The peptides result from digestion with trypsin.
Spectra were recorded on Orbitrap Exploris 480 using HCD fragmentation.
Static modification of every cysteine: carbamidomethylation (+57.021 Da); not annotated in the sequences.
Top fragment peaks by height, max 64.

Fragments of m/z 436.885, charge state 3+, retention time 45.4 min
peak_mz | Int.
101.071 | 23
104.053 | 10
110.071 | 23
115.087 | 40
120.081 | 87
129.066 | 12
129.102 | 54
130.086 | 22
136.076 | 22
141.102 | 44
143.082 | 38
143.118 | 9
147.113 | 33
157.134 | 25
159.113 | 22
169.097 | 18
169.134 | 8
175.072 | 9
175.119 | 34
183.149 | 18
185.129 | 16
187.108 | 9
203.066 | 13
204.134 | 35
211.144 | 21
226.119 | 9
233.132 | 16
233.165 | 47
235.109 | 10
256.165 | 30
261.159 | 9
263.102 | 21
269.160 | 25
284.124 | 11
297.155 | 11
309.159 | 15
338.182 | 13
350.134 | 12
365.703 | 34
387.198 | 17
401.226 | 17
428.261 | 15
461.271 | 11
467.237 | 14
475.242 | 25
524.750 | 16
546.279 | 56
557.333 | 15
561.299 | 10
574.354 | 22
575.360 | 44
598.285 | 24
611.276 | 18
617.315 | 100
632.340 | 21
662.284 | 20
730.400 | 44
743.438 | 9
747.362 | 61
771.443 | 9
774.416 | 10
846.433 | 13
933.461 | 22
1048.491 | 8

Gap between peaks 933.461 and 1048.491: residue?
The gap equals 115.030 and corresponds to aspartate (D), which has a residue mass of 115.027.

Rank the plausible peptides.
IFDSVDANKDGK
Confidence in the match: 0.99

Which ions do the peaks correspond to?
120.081 immonium F; 747.362 y(7); 129.102 y(1)-H2O; 233.165 a(2); 204.134 y(2); 147.113 y(1); 598.285 y(11)^2; 130.086 y(1)-NH3; 933.461 y(9); 632.340 y(6); 524.750 y(10)^2; 467.237 y(9)^2; 846.433 y(8); 350.134 internal FDS; 561.299 y(5); 261.159 b(2); 187.108 y(2)-NH3; 1048.491 y(10)

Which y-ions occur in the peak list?
y1, y2, y5, y6, y7, y8, y9, y10 and y11.

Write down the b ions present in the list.
b2.

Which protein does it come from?
Transmembrane protein (RL1893, Q1MI23, Rhizobium johnstonii), residues 150 to 161; number of other genes with the same peptide: 2.

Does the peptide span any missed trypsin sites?
1, located after K9.